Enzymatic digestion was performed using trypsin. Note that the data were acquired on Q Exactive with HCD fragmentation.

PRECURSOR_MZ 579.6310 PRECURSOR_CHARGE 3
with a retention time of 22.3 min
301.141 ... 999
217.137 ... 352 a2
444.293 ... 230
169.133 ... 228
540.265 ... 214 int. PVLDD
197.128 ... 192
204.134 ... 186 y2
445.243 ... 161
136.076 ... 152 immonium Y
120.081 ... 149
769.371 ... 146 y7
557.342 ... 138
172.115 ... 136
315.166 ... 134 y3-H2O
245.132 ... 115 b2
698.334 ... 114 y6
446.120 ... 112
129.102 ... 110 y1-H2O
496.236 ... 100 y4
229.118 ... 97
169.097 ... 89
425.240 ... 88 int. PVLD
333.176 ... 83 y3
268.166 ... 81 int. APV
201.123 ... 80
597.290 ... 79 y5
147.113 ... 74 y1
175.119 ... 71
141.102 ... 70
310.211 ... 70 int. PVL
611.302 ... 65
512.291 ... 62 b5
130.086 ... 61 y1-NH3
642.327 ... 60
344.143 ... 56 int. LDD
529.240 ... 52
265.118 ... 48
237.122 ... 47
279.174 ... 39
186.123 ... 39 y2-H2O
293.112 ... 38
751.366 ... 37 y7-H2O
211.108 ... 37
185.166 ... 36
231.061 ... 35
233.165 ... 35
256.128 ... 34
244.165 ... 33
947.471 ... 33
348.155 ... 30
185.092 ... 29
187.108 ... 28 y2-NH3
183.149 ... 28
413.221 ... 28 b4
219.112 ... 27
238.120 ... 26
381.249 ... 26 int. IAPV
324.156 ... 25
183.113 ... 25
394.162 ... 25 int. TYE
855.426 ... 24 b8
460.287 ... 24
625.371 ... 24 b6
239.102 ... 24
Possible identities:
1) MIAPVLDDIATTYEGK (99%)
Mods: none
Calculated monoisotopic mass: 1735.8702 Da
Intensity explained: 41%
Cleavages seen: 12 of 15
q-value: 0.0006
Neutral mass: 1735.871 Da
Order not shown by the fragments: M1-I2, A3-P4